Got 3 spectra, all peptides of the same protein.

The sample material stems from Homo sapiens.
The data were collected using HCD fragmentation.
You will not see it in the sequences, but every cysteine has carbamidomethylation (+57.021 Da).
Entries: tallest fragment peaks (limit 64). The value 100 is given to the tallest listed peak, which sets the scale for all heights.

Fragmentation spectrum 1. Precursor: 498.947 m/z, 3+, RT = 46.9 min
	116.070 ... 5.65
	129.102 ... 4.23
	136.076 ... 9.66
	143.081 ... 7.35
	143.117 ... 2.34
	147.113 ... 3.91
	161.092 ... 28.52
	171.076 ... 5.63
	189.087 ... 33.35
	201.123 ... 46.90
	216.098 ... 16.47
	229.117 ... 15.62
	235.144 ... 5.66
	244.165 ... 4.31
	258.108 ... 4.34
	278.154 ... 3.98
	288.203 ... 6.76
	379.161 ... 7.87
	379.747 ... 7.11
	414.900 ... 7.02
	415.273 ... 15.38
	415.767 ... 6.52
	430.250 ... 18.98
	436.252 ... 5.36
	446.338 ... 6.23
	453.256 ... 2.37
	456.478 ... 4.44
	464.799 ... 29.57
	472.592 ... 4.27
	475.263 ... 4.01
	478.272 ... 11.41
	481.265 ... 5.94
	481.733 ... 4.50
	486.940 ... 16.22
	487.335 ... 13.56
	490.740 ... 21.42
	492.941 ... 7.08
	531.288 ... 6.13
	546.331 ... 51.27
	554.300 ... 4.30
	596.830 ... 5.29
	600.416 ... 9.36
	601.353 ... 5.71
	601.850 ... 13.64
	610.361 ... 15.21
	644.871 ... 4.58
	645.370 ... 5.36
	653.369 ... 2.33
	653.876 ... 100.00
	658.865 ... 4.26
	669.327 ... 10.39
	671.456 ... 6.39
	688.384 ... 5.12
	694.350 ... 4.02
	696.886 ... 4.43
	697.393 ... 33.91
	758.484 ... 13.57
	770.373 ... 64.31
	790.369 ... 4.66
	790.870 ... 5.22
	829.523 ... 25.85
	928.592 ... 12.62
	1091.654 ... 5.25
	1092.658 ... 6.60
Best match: TSSQYVASAIAKRI (99%)
Annotation: y12^2+ at 653.876, y10^2+ at 546.331, y13^2+ at 697.393, b2 at 189.087, y9^2+ at 464.799, a2 at 161.092, y8 at 829.523, internal-SQ at 216.098, y11^2+ at 610.361, y11-NH3^2+ at 601.850, y7 at 758.484, y4 at 487.335, y9 at 928.592, imm(Y) at 136.076, y5 at 600.416, internal-SQY at 379.161, y7^2+ at 379.747, prec-H2O^3+ at 492.941, y2 at 288.203, y10 iso1 at 1092.658, y6 at 671.456, y11-H2O^2+ at 601.353, b2-H2O at 171.076, y12-H2O^2+ iso1 at 645.370, y12^3+ at 436.252, y10 at 1091.654, y13-H2O^2+ at 688.384, y12-H2O^2+ at 644.871, b3-H2O at 258.108

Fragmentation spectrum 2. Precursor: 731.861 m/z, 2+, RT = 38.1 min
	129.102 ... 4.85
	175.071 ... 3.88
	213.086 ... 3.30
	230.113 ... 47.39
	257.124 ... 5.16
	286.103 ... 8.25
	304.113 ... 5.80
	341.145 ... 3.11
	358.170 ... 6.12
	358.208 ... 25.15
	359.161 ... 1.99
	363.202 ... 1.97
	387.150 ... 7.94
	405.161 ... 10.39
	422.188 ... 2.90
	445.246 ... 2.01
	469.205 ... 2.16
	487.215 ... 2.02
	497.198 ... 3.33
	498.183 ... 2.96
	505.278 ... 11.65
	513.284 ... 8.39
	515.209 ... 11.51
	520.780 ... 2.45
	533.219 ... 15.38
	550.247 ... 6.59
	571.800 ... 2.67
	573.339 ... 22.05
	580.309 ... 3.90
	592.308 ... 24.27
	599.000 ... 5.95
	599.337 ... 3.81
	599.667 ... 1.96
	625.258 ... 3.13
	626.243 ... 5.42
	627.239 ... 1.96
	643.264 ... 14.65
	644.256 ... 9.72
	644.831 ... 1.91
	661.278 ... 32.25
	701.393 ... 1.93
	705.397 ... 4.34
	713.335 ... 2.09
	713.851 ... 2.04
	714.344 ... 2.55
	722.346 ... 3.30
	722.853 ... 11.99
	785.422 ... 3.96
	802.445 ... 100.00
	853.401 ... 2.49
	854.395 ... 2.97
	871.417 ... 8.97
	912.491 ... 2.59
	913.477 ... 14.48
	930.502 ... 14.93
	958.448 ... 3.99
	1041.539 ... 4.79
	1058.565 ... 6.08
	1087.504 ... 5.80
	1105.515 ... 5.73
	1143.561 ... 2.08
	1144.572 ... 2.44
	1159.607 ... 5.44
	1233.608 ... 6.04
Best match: SSETQQPLSFKPN (99%)
Annotation: y7 at 802.445, y2 at 230.113, b6 at 661.278, y3 at 358.208, y5 at 592.308, internal-PLSFK at 573.339, b5 at 533.219, y8 at 930.502, b6-H2O at 643.264, y8-NH3 at 913.477, prec-H2O^2+ at 722.853, y4 at 505.278, b5-H2O at 515.209, b4 at 405.161, b6-NH3 at 644.256, b8 at 871.417, b3-H2O at 286.103, b4-H2O at 387.150, internal-TQQ at 358.170, y9 at 1058.565, b11 at 1233.608, b10-H2O at 1087.504, b3 at 304.113, b10 at 1105.515, y10 at 1159.607, internal-QQ at 257.124, y9-NH3 at 1041.539, y6 at 705.397, b9 at 958.448, y7-NH3 at 785.422, y10^2+ at 580.309, b2 at 175.071, y2-NH3 at 213.086, b8-NH3 at 854.395, y10-NH3^2+ at 571.800, y8-H2O at 912.491, b8-H2O at 853.401, y9-H2O^2+ at 520.780, internal-ETQQ at 487.215, internal-PLSF at 445.246, internal-SFK at 363.202, y11^2+ at 644.831

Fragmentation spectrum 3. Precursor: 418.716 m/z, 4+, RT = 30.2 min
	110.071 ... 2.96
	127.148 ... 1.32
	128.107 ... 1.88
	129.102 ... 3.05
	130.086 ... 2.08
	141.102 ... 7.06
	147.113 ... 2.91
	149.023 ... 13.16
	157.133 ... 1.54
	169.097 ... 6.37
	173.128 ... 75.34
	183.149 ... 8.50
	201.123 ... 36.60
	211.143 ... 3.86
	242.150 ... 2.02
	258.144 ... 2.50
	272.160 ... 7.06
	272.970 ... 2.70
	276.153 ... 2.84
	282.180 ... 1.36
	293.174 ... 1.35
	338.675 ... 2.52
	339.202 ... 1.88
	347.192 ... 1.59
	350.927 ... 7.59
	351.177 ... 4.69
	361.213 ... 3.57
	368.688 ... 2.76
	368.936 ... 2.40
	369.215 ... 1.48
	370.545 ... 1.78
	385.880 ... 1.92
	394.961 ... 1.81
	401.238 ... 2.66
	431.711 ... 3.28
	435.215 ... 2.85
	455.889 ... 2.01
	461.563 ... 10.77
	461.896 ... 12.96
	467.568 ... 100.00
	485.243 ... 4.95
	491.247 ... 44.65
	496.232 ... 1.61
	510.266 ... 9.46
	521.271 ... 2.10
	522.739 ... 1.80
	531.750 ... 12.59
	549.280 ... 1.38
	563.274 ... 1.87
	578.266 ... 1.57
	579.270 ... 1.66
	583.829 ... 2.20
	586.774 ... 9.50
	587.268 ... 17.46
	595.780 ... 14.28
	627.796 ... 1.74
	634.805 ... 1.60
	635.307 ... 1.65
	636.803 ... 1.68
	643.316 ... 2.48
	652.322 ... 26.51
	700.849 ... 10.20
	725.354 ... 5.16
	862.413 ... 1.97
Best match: SLAPLQAEHSQPHEK (99%)
Annotation: y12^3+ at 467.568, a2 at 173.128, y13^3+ at 491.247, b2 at 201.123, y11^2+ at 652.322, y10-NH3^2+ at 587.268, y10^2+ at 595.780, y9^2+ at 531.750, y12^2+ at 700.849, y10-H2O^2+ at 586.774, y4 at 510.266, internal-PL-CO at 183.149, y12^4+ at 350.927, internal-AP-CO at 141.102, b3 at 272.160, internal-AP at 169.097, y6 at 725.354, y12^4+ iso1 at 351.177, internal-PL at 211.143, y7^2+ at 431.711, y1-H2O at 129.102, imm(H) at 110.071, y1 at 147.113, y11^3+ at 435.215, y2 at 276.153, y13^4+ at 368.688, y2-H2O at 258.144, y11-H2O^2+ at 643.316, y13^4+ iso1 at 368.936, y1-NH3 at 130.086, internal-LQ at 242.150, y7 at 862.413, internal-PLQ at 339.202, y8^2+ at 496.232, b4 at 369.215, internal-LAP at 282.180

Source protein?
Protein cordon-bleu (COBL, O75128).

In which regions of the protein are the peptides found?
SSETQQPLSFKPN (109-121), SLAPLQAEHSQPHEK (578-592), TSSQYVASAIAKRI (863-876).

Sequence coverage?
3% (42 of 1261 residues).